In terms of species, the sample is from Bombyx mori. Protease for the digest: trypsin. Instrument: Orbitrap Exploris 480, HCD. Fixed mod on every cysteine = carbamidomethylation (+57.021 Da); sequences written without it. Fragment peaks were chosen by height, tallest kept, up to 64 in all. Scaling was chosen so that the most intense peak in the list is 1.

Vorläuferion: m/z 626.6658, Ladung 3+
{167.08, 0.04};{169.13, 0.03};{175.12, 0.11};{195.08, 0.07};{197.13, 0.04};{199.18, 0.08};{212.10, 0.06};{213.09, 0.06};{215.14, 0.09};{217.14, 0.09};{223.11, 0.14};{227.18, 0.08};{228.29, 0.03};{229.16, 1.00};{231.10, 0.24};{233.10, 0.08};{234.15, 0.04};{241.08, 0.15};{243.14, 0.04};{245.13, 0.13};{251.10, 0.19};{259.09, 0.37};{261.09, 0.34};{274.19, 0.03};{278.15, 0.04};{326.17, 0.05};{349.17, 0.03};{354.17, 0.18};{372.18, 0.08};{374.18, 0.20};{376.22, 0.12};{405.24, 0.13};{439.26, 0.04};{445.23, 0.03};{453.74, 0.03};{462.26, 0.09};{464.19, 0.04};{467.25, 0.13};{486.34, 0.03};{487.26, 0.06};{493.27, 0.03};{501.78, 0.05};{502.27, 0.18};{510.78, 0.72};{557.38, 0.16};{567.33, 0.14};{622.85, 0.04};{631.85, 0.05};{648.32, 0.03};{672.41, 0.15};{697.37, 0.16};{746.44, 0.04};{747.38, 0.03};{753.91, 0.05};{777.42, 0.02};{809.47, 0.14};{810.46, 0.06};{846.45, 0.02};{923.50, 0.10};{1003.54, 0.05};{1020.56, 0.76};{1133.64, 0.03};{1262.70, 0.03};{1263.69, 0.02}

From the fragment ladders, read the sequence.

The precursor at m/z 626.6658, charge 3+, has a neutral mass of 1876.976 Da.

From a start of water plus a proton (19.018), the y ions read from the C-terminal end:
y1 175.12: +156.10 = R
y2 274.19: +99.07 = V
y4 486.34: +212.15 = tentatively L/I + V, order unknown
y5 557.38: +71.04 = A
y6 672.41: +115.03 = D
y7 809.47: +137.06 = H
y8 923.50: +114.03 = N
y9 1020.56: +97.06 = P
y10 1133.64: +113.08 = L/I
y11 1262.70: +129.06 = E
Last y ion to whole peptide (MH+): 615.28 = a gap (residues unknown)

b series, N-terminal residue first, counted from a proton (1.007):
b2 259.09: +258.08 = perhaps E + E
b3 372.18: +113.09 = L/I

Joining the ladders at b 372.18 and y 1262.70: 244.11 = tentatively F + P, or L/I + M, order unknown

So far the sequence reads [258.08 Da]L[244.11 Da]ELPNHDA[212.15 Da]VR, with masses in place of the unread parts. L stands for leucine or isoleucine, which have the same mass.

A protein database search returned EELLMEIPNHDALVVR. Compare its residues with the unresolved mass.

EE accounts for the 258.08 gap (calc. 258.085).
LM accounts for the 244.11 gap (calc. 244.125).
LV accounts for the 212.15 gap (calc. 212.152).
The peptide's calculated mass is 1876.972 Da.

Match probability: 0.99
Peak labels: y1 175.12, internal-LL-CO 199.18, internal-PN 212.10, internal-EL-CO 215.14, internal-LM-CO 217.14, internal-LL 227.18, a2 231.10, internal-ME-CO 233.10, b2-H2O 241.08, internal-EL 243.14, internal-LM 245.13, b2 259.09, internal-ME 261.09, y2 274.19, internal-PNH 349.17, b3-H2O 354.17, b3 372.18, internal-LME 374.18, y7++ 405.24, y8-NH3++ 453.74, y8++ 462.26, internal-PNHD 464.19, b4-H2O 467.25, y4 486.34, internal-ELLM 487.26, y9-H2O++ 501.78, y9-NH3++ 502.27, y9++ 510.78, y5 557.38, y10++ 567.33, y11-H2O++ 622.85, y11++ 631.85, y6 672.41, y12++ 697.37, y13++ 753.91, y7 809.47, y14++ 810.46, y8 923.50, y9-NH3 1003.54, y9 1020.56, y10 1133.64, y11 1262.70